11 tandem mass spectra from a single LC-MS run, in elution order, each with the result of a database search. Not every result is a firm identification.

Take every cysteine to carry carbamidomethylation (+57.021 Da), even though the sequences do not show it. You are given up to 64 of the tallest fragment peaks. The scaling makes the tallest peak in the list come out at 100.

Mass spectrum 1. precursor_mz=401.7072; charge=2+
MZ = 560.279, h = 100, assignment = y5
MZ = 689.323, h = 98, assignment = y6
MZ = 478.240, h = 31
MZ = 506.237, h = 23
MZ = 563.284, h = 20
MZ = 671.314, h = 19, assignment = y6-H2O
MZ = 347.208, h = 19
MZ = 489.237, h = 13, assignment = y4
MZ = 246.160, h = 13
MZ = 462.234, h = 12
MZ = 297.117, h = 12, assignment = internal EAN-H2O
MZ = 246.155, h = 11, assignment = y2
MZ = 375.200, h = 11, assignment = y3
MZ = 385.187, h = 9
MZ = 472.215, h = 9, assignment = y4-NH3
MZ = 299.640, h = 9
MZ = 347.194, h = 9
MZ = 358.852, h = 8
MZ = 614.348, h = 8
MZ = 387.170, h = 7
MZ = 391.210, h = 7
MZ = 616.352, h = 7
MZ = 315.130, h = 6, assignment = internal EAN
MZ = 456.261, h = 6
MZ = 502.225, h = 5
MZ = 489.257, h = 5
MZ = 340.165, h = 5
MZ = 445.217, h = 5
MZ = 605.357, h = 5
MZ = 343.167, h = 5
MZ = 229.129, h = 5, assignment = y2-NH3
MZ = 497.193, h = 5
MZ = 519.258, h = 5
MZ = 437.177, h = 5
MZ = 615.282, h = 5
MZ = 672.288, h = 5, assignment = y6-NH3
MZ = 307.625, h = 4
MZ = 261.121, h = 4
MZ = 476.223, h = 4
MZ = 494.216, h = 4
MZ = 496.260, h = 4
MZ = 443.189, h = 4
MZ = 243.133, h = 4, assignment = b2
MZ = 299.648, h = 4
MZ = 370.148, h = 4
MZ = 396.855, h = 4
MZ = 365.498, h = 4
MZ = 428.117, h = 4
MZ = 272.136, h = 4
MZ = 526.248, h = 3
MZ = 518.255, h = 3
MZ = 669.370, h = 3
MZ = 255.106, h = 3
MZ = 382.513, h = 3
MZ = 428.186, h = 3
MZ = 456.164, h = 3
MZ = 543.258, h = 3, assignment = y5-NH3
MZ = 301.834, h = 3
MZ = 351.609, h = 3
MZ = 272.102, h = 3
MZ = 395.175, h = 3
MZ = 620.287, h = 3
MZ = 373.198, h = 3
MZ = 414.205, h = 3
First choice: IEANEAR
Estimated confidence: good
PTMs: none
Molecular formula: C32H55N11O13
Neutral mass: 801.400 Da

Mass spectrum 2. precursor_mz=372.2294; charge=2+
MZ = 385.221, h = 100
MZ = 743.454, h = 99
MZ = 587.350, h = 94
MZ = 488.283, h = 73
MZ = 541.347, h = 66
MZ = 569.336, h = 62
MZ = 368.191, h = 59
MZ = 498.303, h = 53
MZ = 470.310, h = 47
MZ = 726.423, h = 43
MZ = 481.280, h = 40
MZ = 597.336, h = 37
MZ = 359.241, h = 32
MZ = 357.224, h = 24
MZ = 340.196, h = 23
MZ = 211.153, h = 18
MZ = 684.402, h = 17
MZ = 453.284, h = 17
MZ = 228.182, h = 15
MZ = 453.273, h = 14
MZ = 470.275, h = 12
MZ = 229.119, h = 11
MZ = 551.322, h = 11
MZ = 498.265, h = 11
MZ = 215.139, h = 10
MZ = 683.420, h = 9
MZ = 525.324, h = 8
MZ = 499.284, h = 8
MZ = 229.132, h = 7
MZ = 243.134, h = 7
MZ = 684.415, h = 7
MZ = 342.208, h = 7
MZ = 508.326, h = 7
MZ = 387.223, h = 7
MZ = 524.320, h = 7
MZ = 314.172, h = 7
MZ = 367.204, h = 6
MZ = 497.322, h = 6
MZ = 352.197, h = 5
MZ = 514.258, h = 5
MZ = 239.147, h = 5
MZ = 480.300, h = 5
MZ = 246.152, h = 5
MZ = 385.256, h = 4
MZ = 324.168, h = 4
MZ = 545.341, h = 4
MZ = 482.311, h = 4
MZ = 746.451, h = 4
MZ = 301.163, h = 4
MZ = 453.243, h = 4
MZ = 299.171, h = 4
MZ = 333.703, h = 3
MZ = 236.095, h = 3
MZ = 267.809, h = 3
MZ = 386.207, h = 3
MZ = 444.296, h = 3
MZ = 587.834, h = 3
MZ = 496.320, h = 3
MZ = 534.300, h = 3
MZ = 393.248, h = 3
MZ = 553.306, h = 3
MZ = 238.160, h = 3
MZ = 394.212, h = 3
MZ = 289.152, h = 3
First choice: not identified
Neutral mass: 742.444 Da

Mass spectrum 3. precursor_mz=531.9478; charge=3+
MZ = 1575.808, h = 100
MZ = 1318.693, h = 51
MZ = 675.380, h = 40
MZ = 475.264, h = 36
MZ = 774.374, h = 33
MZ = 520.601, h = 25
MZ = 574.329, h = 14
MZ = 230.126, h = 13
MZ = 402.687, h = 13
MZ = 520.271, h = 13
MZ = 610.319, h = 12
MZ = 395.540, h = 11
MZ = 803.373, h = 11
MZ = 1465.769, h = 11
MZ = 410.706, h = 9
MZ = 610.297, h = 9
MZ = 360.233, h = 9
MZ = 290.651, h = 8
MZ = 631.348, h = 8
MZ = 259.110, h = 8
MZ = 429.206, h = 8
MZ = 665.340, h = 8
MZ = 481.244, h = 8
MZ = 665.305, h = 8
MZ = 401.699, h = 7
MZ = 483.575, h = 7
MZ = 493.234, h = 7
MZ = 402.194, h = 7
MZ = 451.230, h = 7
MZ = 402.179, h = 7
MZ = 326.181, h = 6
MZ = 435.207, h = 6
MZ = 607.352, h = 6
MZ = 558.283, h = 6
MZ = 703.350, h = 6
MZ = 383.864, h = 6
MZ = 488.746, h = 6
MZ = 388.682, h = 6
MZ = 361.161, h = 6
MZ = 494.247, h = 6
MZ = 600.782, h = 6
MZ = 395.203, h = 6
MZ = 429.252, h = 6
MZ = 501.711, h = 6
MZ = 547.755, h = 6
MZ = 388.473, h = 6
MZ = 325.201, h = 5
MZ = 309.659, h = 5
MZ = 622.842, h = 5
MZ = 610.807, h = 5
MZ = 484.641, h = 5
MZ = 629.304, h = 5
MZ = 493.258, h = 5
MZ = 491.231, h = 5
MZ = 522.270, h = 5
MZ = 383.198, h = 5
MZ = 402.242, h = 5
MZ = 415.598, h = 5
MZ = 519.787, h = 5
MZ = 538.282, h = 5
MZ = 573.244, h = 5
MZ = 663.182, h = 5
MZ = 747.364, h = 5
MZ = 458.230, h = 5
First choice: unknown
Neutral mass: 1592.822 Da

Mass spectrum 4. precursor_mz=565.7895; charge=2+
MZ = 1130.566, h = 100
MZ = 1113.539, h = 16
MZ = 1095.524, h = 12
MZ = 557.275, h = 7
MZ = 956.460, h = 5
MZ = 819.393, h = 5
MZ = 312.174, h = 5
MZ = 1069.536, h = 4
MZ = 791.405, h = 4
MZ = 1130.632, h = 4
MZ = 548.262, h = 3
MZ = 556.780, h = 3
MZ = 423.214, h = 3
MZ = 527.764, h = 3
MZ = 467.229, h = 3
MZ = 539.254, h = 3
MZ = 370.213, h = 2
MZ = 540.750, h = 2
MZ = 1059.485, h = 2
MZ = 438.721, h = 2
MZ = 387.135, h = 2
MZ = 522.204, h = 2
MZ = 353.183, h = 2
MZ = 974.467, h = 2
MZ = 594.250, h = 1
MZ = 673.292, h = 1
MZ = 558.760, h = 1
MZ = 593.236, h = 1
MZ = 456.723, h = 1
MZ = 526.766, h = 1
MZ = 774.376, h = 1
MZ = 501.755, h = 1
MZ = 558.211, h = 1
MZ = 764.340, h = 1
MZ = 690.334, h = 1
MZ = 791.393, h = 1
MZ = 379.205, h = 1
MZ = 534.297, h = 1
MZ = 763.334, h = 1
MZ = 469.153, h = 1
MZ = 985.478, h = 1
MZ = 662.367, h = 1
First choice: no confident match
Neutral mass: 1129.564 Da

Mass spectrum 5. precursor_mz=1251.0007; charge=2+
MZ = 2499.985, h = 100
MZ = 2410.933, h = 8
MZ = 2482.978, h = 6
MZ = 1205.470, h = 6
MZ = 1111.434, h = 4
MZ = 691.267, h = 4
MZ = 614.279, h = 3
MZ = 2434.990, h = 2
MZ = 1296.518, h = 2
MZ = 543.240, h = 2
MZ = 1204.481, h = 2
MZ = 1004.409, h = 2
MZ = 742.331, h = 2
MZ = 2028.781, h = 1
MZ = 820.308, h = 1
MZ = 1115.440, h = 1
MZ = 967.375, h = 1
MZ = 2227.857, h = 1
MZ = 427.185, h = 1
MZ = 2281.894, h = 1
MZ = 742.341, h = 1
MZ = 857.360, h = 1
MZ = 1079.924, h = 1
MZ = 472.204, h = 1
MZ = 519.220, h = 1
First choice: unknown
Neutral mass: 2499.987 Da
Several fragments fit a peptide of similar m/z: AAEAEAAQDM(+15.99)AEGGAGSFEGDHYEA (2+, m/z 1250.49): b5 472.204, y4 519.220, b6 543.240, b7 614.279, y6 691.267, b8 742.341, y7 820.308, b9 857.360, y8 967.375, y10 1111.434, b12 1204.481, y13 1296.518, y20 2028.781, b23 2281.894, b24 2410.933

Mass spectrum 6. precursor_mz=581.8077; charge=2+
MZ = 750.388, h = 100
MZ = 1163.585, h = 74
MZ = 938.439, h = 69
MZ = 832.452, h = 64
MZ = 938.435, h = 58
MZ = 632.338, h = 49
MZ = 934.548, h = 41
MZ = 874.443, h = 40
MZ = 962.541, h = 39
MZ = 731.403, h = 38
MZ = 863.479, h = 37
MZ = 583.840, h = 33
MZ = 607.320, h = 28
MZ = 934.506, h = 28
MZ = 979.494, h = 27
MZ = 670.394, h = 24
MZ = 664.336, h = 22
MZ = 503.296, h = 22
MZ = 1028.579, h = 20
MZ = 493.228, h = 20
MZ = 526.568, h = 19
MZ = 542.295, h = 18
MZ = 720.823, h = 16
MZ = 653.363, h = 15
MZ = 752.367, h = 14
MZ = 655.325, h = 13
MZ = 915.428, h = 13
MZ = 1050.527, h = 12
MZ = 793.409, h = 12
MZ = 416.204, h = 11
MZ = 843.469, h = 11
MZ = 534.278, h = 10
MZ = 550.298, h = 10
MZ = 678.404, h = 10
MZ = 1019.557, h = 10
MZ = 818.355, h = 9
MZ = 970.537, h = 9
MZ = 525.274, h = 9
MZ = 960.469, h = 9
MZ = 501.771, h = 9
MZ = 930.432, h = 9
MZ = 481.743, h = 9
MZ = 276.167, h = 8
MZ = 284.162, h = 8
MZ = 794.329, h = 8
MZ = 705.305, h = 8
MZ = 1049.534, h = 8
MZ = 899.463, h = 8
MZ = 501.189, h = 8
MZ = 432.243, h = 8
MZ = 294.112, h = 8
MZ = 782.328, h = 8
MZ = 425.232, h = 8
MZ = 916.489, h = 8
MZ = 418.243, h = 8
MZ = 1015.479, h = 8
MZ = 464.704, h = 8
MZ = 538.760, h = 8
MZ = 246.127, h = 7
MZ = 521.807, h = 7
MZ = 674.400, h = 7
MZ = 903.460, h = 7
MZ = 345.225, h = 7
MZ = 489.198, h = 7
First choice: unknown
Neutral mass: 1161.601 Da

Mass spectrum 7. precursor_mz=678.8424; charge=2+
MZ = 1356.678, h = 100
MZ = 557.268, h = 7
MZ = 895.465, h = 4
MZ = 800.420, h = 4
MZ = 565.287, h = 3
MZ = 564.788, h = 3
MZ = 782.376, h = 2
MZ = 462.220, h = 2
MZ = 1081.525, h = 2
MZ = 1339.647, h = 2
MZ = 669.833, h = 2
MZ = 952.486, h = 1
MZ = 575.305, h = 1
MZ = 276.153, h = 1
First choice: no confident match
Neutral mass: 1355.670 Da

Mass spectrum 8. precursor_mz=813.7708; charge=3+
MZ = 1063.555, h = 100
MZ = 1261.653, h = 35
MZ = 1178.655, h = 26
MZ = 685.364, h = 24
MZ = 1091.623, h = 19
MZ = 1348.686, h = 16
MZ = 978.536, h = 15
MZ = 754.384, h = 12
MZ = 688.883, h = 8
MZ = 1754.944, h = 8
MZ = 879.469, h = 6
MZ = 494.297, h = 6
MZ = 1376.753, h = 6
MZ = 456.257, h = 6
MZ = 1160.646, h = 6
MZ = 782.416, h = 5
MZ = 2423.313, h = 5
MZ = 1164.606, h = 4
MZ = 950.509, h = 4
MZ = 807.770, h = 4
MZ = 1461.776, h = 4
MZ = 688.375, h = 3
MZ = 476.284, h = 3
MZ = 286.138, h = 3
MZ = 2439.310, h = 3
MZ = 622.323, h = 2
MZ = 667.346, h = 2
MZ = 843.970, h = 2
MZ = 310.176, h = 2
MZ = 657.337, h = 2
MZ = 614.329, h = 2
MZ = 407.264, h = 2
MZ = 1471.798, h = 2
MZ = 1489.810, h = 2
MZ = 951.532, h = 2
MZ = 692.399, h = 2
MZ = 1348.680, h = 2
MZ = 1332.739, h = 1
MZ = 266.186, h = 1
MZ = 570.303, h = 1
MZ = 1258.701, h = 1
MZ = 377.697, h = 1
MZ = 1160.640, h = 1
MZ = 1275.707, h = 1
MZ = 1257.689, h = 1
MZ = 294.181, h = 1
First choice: unidentified
Neutral mass: 2438.291 Da

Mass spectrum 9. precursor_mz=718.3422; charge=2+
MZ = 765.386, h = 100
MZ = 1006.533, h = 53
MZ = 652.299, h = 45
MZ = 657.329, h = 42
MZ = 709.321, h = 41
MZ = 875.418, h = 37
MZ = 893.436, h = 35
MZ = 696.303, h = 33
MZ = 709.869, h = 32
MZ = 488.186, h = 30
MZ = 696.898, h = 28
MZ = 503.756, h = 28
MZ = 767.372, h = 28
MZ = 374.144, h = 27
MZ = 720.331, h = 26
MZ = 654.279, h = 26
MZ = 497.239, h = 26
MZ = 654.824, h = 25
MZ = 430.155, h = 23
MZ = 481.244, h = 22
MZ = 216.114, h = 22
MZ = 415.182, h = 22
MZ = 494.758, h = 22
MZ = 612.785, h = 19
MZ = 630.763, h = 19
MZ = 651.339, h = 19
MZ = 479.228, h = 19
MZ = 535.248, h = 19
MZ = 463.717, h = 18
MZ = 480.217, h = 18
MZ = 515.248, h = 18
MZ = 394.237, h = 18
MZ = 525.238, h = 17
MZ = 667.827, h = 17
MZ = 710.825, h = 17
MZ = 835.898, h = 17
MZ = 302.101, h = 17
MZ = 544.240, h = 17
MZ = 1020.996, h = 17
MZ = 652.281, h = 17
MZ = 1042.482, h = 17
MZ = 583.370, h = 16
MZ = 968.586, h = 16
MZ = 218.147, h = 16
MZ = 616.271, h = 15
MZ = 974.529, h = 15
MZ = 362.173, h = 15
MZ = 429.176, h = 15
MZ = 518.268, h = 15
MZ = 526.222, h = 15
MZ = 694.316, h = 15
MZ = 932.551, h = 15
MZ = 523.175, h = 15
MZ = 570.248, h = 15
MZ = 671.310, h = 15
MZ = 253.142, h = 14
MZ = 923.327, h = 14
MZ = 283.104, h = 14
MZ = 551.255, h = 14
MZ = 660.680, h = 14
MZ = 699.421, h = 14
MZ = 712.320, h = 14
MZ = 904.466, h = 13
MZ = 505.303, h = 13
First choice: no confident match
Neutral mass: 1434.670 Da

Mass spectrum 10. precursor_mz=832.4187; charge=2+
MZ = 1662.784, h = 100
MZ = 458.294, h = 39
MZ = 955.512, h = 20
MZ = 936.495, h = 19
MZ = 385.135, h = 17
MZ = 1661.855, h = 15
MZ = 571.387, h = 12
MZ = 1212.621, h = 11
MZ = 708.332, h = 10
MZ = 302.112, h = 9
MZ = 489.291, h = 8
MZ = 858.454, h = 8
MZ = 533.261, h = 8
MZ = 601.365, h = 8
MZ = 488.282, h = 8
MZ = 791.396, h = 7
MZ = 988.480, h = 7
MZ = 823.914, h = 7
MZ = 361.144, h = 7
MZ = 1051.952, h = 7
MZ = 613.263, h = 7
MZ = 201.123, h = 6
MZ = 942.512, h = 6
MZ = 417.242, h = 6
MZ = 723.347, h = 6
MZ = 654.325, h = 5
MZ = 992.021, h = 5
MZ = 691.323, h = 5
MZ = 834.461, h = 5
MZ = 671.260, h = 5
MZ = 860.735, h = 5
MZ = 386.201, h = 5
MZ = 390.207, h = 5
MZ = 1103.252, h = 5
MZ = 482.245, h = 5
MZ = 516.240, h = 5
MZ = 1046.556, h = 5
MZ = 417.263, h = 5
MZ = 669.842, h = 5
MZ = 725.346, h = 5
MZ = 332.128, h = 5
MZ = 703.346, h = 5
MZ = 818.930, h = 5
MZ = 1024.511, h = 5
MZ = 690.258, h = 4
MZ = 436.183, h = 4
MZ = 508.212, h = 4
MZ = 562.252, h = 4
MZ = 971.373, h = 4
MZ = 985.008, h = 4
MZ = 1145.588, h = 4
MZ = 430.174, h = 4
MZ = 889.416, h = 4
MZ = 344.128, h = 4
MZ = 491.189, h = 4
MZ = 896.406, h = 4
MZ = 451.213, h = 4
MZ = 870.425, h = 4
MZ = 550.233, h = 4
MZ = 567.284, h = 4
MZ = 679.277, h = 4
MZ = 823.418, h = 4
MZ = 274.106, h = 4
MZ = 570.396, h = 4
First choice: no peptide assigned
Neutral mass: 1662.823 Da

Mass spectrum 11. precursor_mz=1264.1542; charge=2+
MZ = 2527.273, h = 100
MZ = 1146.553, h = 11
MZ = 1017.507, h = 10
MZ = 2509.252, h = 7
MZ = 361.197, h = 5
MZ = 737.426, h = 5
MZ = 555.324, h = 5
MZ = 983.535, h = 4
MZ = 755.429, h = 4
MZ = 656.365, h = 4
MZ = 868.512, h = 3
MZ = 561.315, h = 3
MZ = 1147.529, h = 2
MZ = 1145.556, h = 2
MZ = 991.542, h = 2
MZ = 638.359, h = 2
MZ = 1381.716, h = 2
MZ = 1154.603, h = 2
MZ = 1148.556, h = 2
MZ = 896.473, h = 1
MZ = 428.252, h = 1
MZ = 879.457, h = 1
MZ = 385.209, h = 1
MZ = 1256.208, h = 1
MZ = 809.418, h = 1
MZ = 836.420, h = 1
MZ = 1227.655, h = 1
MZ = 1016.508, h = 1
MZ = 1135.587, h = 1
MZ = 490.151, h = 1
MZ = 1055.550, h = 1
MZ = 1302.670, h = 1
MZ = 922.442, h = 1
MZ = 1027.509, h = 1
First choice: no reliable match
Neutral mass: 2526.294 Da
Several fragments fit a peptide of similar m/z: VLDGAVTVLDGNAGVEPQTETVWR (2+, m/z 1263.64): y2 361.197, b4 385.209, y4 561.315, b7 656.365, b8 755.429, b9 868.512, b10 983.535, y9 1145.556, b12 1154.603

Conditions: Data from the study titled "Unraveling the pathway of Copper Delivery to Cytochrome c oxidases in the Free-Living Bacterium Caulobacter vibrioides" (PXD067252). Origin (species): Caulobacter vibrioides NA1000. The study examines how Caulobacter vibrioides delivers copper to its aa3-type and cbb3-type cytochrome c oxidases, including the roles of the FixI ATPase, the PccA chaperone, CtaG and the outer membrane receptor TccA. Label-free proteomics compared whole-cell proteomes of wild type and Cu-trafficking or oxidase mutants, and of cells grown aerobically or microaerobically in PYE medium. Sample conditions: strain: NA1000; material: whole cells. The protein sample was treated with trypsin for digestion. MS used: timsTOF Pro.